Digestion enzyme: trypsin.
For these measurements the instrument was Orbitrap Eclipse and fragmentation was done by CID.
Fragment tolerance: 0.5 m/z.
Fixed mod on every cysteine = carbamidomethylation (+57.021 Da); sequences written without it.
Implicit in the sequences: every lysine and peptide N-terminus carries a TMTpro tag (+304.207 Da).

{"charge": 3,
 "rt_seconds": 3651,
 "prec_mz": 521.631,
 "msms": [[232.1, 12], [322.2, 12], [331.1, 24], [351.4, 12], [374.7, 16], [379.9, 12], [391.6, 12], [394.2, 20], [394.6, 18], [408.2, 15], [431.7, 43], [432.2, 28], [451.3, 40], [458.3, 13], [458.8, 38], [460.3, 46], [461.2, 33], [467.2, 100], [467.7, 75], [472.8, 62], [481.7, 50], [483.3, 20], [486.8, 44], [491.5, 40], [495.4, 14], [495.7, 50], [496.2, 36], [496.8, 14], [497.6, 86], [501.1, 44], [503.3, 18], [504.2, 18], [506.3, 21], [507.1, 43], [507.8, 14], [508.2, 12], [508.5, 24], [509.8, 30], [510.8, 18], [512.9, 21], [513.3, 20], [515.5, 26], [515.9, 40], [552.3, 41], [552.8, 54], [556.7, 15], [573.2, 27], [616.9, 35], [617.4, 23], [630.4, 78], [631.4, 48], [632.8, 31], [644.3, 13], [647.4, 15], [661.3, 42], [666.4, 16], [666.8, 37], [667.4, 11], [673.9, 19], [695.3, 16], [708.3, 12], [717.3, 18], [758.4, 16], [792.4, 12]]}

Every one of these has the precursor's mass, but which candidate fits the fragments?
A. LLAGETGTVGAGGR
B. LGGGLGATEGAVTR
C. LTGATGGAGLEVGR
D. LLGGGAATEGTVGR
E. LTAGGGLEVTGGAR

Candidate C, LTGATGGAGLEVGR. Matched b and y fragment ions: 5 for A, 5 for B, 11 for C, 5 for D and 5 for E.

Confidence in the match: 99%
Interpreted peaks:
mz,ion
467.2,b8++
630.4,y6+
495.7,b9++
460.3,y4+
431.7,b7++
552.3,b10++
515.9,precursor-H2O+++
458.8,y10++
666.8,b12++
616.9,b11++
573.2,y5+ or y13++
331.1,y3+
758.4,y8+
408.2,y9++
647.4,b4+
351.4,y7++
379.9,y8++
232.1,y2+